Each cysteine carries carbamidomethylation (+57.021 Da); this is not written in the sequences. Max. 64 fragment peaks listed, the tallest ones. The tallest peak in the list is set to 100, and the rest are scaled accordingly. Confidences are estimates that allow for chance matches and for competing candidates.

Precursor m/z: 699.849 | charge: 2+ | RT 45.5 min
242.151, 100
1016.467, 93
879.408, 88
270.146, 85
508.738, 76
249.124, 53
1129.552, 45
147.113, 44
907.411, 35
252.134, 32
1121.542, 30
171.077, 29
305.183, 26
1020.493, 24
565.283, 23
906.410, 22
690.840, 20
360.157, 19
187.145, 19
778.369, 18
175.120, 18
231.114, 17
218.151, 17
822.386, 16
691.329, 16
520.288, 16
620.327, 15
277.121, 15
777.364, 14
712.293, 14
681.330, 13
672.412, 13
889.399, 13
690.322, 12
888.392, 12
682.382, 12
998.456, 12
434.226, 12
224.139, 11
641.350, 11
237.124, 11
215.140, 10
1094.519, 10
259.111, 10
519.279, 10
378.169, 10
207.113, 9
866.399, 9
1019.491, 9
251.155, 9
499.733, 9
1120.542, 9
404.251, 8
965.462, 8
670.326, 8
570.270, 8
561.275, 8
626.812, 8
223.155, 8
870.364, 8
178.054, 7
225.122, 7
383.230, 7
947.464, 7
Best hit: (+42.01)-NIIHGSDSVESAK (medium)
Observed mass: 1397.683 Da
Interpreted peaks:
* 147.11 = y1
* 218.15 = y2
* 242.15 = a2
* 252.13 = b2-H2O
* 270.15 = b2
* 305.18 = y3
* 383.23 = b3
* 434.23 = y4
* 499.73 = y10-H2O(2+)
* 508.74 = y10(2+)
* 520.29 = b4
* 565.28 = y11(2+)
* 620.33 = y6
* 690.84 = p-H2O(2+)
* 691.33 = p-NH3(2+)
* 822.39 = y8
* 866.40 = b8
* 879.41 = y9
* 947.46 = b9-H2O
* 998.46 = y10-H2O
* 1016.47 = y10
* 1094.52 = b10
* 1129.55 = y11

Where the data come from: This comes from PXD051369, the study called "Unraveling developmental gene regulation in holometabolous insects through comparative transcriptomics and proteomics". Organism: Bombyx mori. Experimental condition: material: whole animal; time: pupa, day 3 post-pupation; stage: pupa. The digestion used trypsin. Which instrument and fragmentation? Orbitrap Exploris 480 and HCD.